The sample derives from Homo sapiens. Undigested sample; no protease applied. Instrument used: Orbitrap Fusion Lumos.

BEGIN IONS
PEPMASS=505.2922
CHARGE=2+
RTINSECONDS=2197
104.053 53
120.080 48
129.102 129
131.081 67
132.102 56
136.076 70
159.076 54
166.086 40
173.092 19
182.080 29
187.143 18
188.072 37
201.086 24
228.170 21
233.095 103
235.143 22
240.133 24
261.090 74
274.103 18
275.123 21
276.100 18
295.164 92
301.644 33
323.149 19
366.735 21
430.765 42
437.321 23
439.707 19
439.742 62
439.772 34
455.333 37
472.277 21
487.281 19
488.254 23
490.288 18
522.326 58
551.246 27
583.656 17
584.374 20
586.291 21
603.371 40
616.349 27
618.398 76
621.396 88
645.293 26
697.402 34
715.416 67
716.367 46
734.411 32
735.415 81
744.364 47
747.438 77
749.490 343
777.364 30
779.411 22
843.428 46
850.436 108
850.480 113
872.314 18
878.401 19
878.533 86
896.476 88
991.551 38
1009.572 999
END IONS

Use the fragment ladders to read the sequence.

A precursor at m/z 505.2922 with charge 2+ means a neutral mass of 1008.570 Da.

y series, C-terminal residue first, counted from water plus a proton (19.018):
y1 132.102: +113.084 = L/I
y2 295.164: +163.062 = Y
y4 522.326: +227.162 = a gap (could be K + V, in either order)
y5 621.396: +99.070 = V
y6 749.490: +128.094 = K
y7 878.533: +129.043 = E
Going from the last y ion to the whole peptide (MH+): 131.04 = M

Take a proton (1.007) as the start and read the b series from the N-terminus:
b2 261.090: +260.083 = a gap (could be E + M, in either order)
b4 488.254: +227.164 = a gap (could be K + V, in either order)
b5 616.349: +128.095 = K
b6 715.416: +99.067 = V
End of the b ladder to MH+ - H2O: 276.15 = a gap (could be L/I + Y, in either order)

MEKVKVYL matches; calculated mass 1008.568 Da. These steps cannot tell L from I.

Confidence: secure, 99%
Peak annotations: 1009.572 -> parent; 749.490 -> y6; 233.095 -> a2; 295.164 -> y2; 621.396 -> y5; 878.533 -> y7; 261.090 -> b2; 136.076 -> immonium Y; 715.416 -> b6; 439.742 -> b7++; 522.326 -> y4; 132.102 -> y1; 104.053 -> immonium M; 430.765 -> y7-H2O++; 455.333 -> internal-KVKV; 439.772 -> y7++; 697.402 -> b6-H2O; 616.349 -> b5; 488.254 -> b4; 366.735 -> y6-NH3++
Probably co-isolated: SADSQRVVF/2 at m/z 504.76, with 159.076 -> b2; 166.086 -> y1; 274.103 -> b3; 645.293 -> b6; 735.415 -> y6; 744.364 -> b7; 843.428 -> b8; 850.436 -> y7